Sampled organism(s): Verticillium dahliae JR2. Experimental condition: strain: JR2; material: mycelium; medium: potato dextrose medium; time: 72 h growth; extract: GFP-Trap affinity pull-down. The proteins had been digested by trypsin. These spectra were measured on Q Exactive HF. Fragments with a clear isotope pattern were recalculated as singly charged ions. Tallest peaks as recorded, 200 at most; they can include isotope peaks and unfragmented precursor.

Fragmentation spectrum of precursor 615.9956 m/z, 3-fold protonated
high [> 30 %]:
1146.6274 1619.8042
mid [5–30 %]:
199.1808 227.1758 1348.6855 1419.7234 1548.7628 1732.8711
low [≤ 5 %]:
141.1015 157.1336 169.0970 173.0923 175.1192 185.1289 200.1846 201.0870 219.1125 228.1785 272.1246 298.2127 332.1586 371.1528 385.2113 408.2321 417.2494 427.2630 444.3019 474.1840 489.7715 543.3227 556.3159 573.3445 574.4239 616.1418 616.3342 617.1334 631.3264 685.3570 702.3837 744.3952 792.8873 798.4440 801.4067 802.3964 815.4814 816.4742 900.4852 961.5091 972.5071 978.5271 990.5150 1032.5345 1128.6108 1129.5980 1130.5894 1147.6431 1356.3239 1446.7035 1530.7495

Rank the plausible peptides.
1. LLAEASDPAYLEEIRR	0.99

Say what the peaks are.
internal PA-CO (141.1015) | internal LA-CO (157.1336) | internal PA (169.0970) | internal AE-CO (173.0923) | y1 (175.1192) | internal LA (185.1289) | a2 (199.1808) | a2 isotope (200.1846) | internal AE (201.0870) | b2 (227.1758) | b2 isotope (228.1785) | internal AEA (272.1246) | b3 (298.2127) | internal PAY (332.1586) | internal LAEA (385.2113) | y3 (444.3019) | y7++ (489.7715) | y4-NH3 (556.3159) | y4 (573.3445) | y10++ (631.3264) | y5-NH3 (685.3570) | y5 (702.3837) | y6-NH3 (798.4440) | y14-H2O++ (801.4067) | y6 (815.4814) | y7-NH3 (961.5091) | y9-H2O (1128.6108) | y9-NH3 (1129.5980) | y9 (1146.6274) | y11 (1348.6855) | y12 (1419.7234) | y13-H2O (1530.7495) | y13 (1548.7628) | y14 (1619.8042)

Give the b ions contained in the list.
b2 and b3.

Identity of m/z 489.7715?
m/z 489.7715: y7++, the last 7 residues (YLEEIRR), charge 2+.

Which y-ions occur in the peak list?
y1, y3, y4, y5, y6, y7, y9, y10, y11, y12, y13 and y14.